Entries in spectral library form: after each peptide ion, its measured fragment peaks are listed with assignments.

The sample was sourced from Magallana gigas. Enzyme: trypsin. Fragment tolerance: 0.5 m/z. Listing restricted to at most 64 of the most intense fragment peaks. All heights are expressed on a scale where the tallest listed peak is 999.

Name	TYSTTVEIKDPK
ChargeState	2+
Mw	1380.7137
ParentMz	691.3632
         m/z    intensité  attribution
     1138.57          999          b10
     1139.56          618        b10+i
      244.21          361           y2
      682.54          199       p-18^2
     1140.53          167
      673.41          139
      674.39          135
      545.29          121
      432.29          104
      683.41           93
      500.31           92
      559.30           82        y10^2
      517.26           74
      541.22           67
      474.32           66
      387.28           60
      245.14           59
      549.36           59
      226.23           56        y2-18
      361.22           56
      729.45           51           y6
      656.07           48
     1117.64           48          y10
      478.33           46
      359.28           45           y3
      600.37           43           y5
      628.33           41
      680.38           40
      518.31           40
      670.69           40
      546.31           39
      429.31           39
      828.64           38
      331.32           38
      550.45           36
      397.32           35
      878.72           35
      501.28           34
      404.27           34
      657.33           33
      433.23           33
      316.31           32
      398.41           31
      475.36           30
      675.33           29
      624.06           29
     1120.55           28       b10-18
      895.48           28           b8
      237.17           26           a2
      542.18           26
      666.61           26
      664.73           25
      669.55           25
      661.22           24
     1023.66           24           b9
      260.20           24
      874.46           23
      403.32           23
      711.33           22        y6-18
      730.50           21         y6+i
      654.59           21
      665.61           21
      430.43           21
      446.28           21
Match probability: 0.99

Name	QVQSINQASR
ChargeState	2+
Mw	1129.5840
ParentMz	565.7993
         m/z    intensité  attribution
      556.94          999       p-18^2
      556.04          222
      575.30          194           y5
      630.12          170
      548.39          153
      539.15          101        b5-17
      521.27           82
      626.66           82
      547.41           80
      775.43           72           y7
      501.38           53
      903.44           50           y8
      557.88           49
      542.32           48
      543.36           40
      540.03           39      b5-17+i
      452.39           38         y8^2
      538.26           38        b5-18
      576.30           38         y5+i
      688.39           32           y6
      339.27           30        b3-17
      530.45           30
      333.28           29           y3
      426.29           28        b4-17
      513.02           28
      776.45           27         y7+i
      461.30           25           y4
      553.51           25
      534.63           24
      549.34           22
      533.46           22
      408.23           22
      443.43           21
      522.21           20
      246.21           19
      544.36           18
      904.45           18         y8+i
      529.48           18
      852.36           17
      527.15           17
      262.22           17
      459.12           17
      640.41           17
      508.38           16
      653.75           16
      623.36           15
      587.16           15
      835.37           15
      554.29           15
      918.47           15
      916.44           15
      741.48           14
      593.99           14
      781.34           14
      520.35           14
      228.15           14
      450.44           14
      742.43           13
      511.36           13
      460.01           13
      649.87           13
      884.43           13
      531.46           12
      343.30           12
Match probability: 0.99

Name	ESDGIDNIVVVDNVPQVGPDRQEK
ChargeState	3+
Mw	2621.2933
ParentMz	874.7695
         m/z    intensité  attribution
      718.71          999
     1061.23          579        y19^2
      890.22          478        y16^2
      775.30          457     b15-18^2
      848.74          356
      986.06          326
      840.55          325        y15^2
     1080.76          257
      719.49          250
      826.31          238
     1030.21          235
      863.31          235
      791.05          229        y14^2
     1062.12          200
      857.56          187
      844.59          171           b8
     1003.81          156        y18^2
     1154.65          152
     1031.16          147
      577.46          146        y10^2
     1182.85          141
     1081.47          128
      827.44          122
     1203.96          122        y22^2
      866.18          109
      937.19          107
     1117.95          104        y20^2
      717.77          102
      741.37          102        y13^2
     1155.64          100
      891.02           99
      856.45           96
      776.14           96
     1066.64           91
     1068.57           90
      862.35           87
     1436.81           86
      456.37           85        y12^3
      742.14           81
     1139.68           78
      809.68           77
      946.82           77        y17^2
     1002.53           77
      765.17           76
     1173.70           74
     1153.60           73          y10
     1067.62           73
     1146.58           72
      850.28           72
      865.44           68
     1435.88           67
      940.51           66
     1001.55           64
      783.40           64
     1168.98           61
      594.43           60
      843.44           60
     1053.18           59
     1183.86           59
      810.71           58
      925.39           57        b9-18
     1024.49           57       b10-18
     1052.37           56
     1123.50           55       b11-18
Match probability: 0.99